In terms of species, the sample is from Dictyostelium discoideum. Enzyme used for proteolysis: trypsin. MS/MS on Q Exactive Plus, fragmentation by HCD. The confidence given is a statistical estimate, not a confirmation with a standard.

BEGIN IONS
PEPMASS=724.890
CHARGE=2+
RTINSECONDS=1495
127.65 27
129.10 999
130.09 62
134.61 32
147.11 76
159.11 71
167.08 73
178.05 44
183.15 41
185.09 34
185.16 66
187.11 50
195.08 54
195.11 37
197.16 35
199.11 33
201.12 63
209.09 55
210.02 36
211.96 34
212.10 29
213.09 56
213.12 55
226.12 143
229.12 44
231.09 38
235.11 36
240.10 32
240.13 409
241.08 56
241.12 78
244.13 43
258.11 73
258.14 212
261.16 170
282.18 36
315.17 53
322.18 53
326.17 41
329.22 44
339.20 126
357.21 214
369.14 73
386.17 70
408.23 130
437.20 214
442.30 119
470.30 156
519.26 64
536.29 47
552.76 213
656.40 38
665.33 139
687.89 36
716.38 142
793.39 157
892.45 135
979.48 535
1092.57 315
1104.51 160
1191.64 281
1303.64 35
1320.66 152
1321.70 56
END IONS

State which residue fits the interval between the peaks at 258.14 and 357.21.
The two peaks differ by 99.07; this matches valine (V), residue mass 99.07.

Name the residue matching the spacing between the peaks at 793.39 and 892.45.
Gap of 99.06 observed, consistent with residue mass 99.07 for valine (V).

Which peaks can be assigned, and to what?
147.11 (y1 +K) | 261.16 (y2 +N) | 408.23 (y3 +F) | 536.29 (y4 +Q) | 665.33 (y5 +E) | 793.39 (y6 +Q) | 892.45 (y7 +V) | 979.48 (y8 +S) | 1092.57 (y9 +I) | 1191.64 (y10 +V) | 1320.66 (y11 +E) | 258.14 (b2 +KE) | 357.21 (b3 +V) | 470.30 (b4 +I) | 656.40 (b6 +SV) | 129.10 (y1-H2O) | 130.09 (y1-NH3) | 244.13 (y2-NH3) | 519.26 (y4-NH3) | 1303.64 (y11-NH3) | 240.13 (b2-H2O) | 241.12 (b2-NH3) | 339.20 (b3-H2O) | 329.22 (a3) | 442.30 (a4) | 716.38 (precursor-NH3 2+) | 159.11 (int. SV-CO) | 187.11 (int. SV) | 201.12 (int. IS) | 229.12 (int. EV) | 240.10 (int. QE-H2O) | 258.11 (int. QE) | 315.17 (int. SVQ) | 386.17 (int. QEQ)

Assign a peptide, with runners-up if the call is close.
KEVISVQEQFNK
Conf.: high

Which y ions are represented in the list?
y1, y2, y3, y4, y5, y6, y7, y8, y9, y10 and y11.

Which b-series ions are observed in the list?
b2, b3, b4 and b6.

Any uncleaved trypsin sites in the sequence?
Missed after K1; count 1.